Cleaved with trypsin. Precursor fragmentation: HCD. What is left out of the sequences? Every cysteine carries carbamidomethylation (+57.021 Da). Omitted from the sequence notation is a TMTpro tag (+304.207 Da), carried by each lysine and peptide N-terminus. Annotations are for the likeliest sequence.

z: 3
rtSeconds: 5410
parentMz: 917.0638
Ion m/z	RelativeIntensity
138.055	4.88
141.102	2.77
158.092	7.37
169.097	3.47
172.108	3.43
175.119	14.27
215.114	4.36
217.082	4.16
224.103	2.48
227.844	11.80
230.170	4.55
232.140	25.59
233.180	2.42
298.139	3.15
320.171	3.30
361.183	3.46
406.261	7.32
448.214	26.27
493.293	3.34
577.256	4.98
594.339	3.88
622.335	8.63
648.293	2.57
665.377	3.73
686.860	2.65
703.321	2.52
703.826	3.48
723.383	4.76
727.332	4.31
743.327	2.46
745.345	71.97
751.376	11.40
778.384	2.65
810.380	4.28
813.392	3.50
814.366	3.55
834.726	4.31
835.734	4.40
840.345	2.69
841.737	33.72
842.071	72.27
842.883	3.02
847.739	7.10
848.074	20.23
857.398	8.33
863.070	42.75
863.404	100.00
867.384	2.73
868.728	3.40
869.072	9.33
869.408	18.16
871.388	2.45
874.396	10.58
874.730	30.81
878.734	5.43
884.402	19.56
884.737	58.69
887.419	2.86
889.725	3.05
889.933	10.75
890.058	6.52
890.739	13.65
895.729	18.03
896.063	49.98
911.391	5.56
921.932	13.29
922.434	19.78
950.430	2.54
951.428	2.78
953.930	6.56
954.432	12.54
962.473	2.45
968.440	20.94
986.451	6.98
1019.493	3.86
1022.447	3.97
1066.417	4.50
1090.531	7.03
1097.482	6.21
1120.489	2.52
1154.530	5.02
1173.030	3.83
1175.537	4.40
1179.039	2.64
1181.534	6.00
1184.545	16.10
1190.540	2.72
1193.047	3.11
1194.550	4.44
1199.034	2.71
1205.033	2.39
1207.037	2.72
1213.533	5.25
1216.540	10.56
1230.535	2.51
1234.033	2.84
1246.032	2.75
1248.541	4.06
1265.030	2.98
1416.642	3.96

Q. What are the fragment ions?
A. 175.12 is y(1), 232.14 is y(2), 361.18 is y(3), 448.21 is y(4), 577.26 is y(5), 648.29 is y(6), 745.35 is y(7), 1066.42 is y(10), 406.26 is b(1), 493.29 is b(2), 622.34 is b(3), 751.38 is b(4), 1154.53 is b(9), 158.09 is y(1)-NH3, 215.11 is y(2)-NH3, 727.33 is y(7)-H2O, 814.37 is y(8)-H3PO4, 871.39 is y(9)-H3PO4, 968.44 is y(10)-H3PO4, 1097.48 is y(11)-H3PO4, 962.47 is b(7)-CH4SO, 1019.49 is b(8)-CH4SO, 1090.53 is b(9)-CH4SO, 953.93 is b(16)-H3PO4++, 594.34 is a(3), 723.38 is a(4), 884.40 is parent-H3PO4+++, 895.73 is parent-CH4SO+++, 911.39 is parent-NH3+++, 298.14 is PAE internal, 884.74 is parent-H3PO4+++ isotope, 896.06 is parent-CH4SO+++ isotope, 954.43 is b(16)-H3PO4++ isotope

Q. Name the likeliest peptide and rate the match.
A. {"TSEEM(ox)GAGAPM(ox)REPGS(ph)PAESEGR": "99%"}